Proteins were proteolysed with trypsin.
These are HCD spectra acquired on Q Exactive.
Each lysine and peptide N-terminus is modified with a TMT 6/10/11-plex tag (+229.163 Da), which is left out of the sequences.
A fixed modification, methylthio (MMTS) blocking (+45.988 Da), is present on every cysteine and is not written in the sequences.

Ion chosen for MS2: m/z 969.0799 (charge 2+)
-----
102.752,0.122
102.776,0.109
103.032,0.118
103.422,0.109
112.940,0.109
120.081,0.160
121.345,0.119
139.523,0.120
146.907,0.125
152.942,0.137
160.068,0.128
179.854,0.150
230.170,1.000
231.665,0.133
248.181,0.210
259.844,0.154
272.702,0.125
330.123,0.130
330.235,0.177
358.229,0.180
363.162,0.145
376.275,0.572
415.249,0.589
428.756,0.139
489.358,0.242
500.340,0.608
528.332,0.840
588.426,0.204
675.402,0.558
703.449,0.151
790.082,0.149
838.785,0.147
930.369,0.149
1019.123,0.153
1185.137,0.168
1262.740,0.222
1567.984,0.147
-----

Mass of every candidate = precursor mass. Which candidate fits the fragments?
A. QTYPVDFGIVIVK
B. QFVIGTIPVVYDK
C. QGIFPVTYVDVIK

C fits best. The number of matched b and y ions is 3 for A, 2 for B and 9 for C.

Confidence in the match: 99%
Assigned peaks: y1 = 376.275, y2 = 489.358, y3 = 588.426, y4 = 703.449, y9 = 1262.740, b1 = 358.229, b2 = 415.249, b3 = 528.332, b4 = 675.402, a1 = 330.235, a3 = 500.340, Imm-F = 120.081, whole tag = 230.170